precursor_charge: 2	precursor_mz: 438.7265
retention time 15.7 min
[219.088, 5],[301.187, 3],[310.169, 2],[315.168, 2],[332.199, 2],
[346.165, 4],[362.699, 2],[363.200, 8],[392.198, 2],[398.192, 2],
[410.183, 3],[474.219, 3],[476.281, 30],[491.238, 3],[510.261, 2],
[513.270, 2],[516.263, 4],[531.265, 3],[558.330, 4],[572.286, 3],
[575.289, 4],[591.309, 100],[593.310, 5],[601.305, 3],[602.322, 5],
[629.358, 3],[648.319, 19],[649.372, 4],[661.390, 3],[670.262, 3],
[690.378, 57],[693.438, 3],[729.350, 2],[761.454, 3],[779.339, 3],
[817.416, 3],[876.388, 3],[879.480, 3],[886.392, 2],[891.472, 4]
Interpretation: GEVDITSR - firm, 99%
Formula: C35H61N11O15; Theoretical neutral mass: 875.4349 Da; Mass error: +4.1 ppm; Share of listed intensity explained: 60%; Cleavages seen: 4 of 7; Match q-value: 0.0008; Species: Flavobacterium johnsoniae; Order taken from the database: G1-E2, T6-R8
Interpreted peaks: [(363.200, "y3"), (476.281, "y4"), (591.309, "y5"), (690.378, "y6")]

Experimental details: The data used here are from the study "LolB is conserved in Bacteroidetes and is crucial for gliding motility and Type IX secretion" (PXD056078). The sample was prepared from Flavobacterium johnsoniae. Enzyme: trypsin. Run on timsTOF Pro.